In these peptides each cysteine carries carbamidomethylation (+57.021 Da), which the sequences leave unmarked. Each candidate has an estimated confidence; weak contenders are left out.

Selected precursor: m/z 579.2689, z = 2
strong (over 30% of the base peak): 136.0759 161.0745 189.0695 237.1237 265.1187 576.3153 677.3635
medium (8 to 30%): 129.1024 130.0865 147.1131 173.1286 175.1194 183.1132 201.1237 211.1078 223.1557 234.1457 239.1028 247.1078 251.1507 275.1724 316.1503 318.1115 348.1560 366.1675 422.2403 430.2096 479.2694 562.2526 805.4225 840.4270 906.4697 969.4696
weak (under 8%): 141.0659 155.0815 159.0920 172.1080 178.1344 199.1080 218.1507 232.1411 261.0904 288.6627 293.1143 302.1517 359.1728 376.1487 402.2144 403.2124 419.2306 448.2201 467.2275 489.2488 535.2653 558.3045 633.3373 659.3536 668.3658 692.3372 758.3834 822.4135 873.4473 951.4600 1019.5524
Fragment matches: 129.10 = y1-H2O, 130.09 = y1-NH3, 136.08 = immonium Y, 147.11 = y1, 155.08 = int(PG), 161.07 = a2, 189.07 = b2, 199.11 = int(TP), 201.12 = y2-NH3, 218.15 = y2, 237.12 = int(YT-CO), 247.11 = int(YT-H2O), 261.09 = int(ME), 265.12 = int(YT), 275.17 = y3, 288.66 = y6++, 293.11 = int(EY), 302.15 = int(PGF), 318.11 = b3, 359.17 = int(PGFG), 422.24 = y4, 430.21 = int(PGFGA), 576.32 = y6, 659.35 = y7-H2O, 677.36 = y7, 822.41 = y8-H2O, 840.43 = y8, 951.46 = y9-H2O, 969.47 = y9
Candidate sequences:
#1 GMEYTPGFGAK, 99%
Molecular formula: C52H76N12O16S; Explained intensity: 67%; Cleavages seen: 8 of 10; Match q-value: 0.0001; Protein match: Transmembrane BAX inhibitor motif-containing protein 5 (693078, Q2F5I3); Species: Bombyx mori; Observed mass: 1156.523 Da

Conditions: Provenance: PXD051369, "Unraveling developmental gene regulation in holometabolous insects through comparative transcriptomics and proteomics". The sample was sourced from Bombyx mori. Sample details: material: whole animal; time: egg, freshly laid (white); stage: egg. Digestion protease: trypsin. The instrument in this experiment was Orbitrap Exploris 480; ions were fragmented by HCD.